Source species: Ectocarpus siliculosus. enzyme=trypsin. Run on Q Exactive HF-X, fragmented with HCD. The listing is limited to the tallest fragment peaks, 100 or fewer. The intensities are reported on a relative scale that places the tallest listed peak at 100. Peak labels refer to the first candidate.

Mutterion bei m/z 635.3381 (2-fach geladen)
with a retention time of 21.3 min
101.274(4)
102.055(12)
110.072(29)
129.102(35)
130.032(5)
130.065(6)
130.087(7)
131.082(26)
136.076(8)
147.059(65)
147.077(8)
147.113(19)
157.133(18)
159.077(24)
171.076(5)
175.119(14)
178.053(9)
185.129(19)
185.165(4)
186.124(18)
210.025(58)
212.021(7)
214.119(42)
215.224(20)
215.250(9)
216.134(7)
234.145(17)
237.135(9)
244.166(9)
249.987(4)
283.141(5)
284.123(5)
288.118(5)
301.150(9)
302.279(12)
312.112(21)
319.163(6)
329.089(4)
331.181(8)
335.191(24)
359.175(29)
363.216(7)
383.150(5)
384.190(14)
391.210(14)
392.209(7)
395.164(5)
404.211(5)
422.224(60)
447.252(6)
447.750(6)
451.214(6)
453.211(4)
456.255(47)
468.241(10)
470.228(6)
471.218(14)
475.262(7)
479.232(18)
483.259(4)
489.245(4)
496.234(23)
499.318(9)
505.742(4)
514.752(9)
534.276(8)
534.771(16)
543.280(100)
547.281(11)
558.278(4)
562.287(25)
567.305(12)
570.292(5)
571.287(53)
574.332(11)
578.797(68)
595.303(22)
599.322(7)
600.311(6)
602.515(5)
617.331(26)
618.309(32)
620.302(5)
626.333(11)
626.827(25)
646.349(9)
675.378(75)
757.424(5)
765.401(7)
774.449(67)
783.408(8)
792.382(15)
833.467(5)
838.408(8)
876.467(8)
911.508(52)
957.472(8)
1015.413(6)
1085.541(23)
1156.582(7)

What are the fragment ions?
147.113  y_1
319.163  y_3
475.262  y_4
574.332  y_5
675.378  y_6
774.449  y_7
911.508  y_8
456.255  y_8++
543.280  y_9++
1156.582  y_10
578.797  y_10++
185.129  b_2
359.175  b_3
496.234  b_4
595.303  b_5
562.287  b_10++
129.102  y_1-H2O
130.087  y_1-NH3
301.150  y_3-H2O
757.424  y_7-NH3
447.252  y_8-H2O++
534.276  y_9-H2O++
534.771  y_9-NH3++
570.292  y_10-NH3++
157.133  a_2
331.181  a_3
468.241  a_4
567.305  a_5
626.333  precursor-H2O++
626.827  precursor-NH3++
237.135  int(HV)
312.112  int(C(+71.04)H)
383.150  int(AC(+71.04)H)
110.072  H immonium
447.750  y_8-H2O++ M+1

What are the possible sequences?
  IAC(+71.04)HVTVRGDK	probable

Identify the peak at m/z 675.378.
m/z 675.378 corresponds to y_6, i.e. the last 6 residues (TVRGDK), charge 1+.